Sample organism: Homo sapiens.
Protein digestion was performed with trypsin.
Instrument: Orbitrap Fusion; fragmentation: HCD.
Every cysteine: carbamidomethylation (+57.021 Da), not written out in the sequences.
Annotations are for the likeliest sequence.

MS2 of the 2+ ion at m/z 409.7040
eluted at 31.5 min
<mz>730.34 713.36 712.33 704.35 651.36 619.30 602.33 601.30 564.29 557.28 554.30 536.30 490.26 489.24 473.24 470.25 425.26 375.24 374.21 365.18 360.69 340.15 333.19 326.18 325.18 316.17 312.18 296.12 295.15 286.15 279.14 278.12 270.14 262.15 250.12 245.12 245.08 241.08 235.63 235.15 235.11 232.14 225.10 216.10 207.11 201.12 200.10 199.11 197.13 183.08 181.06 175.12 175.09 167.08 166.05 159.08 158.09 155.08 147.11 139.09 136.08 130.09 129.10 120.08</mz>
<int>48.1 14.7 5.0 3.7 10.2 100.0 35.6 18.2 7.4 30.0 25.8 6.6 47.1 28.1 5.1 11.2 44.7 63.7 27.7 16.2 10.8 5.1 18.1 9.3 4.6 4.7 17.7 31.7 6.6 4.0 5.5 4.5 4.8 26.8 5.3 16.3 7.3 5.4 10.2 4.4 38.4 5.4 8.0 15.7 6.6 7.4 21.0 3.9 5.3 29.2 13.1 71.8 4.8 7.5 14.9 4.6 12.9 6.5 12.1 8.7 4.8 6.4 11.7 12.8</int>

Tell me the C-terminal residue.
Arginine, i.e. R.

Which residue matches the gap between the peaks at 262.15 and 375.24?
The step is 113.09; leucine or isoleucine (L/I) has residue mass 113.08 and matches it.

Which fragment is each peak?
{"619.30": "y5", "175.12": "y1", "375.24": "y3", "730.34": "y6-NH3", "490.26": "y4", "183.08": "b2-NH3", "262.15": "y2", "200.10": "b2", "601.30": "y5-H2O", "245.12": "y2-NH3", "365.18": "y6-H2O^2+", "158.09": "y1-NH3", "201.12": "int(IS)", "245.08": "int(ED)", "473.24": "y4-NH3"}

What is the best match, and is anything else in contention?
AQEDISR
Assignment confidence: near certain
Probable second peptide in the scan: DFSHTGR (2+), giving y2 232.14, y3 333.19, y4 470.25, y5 557.28, y6 704.35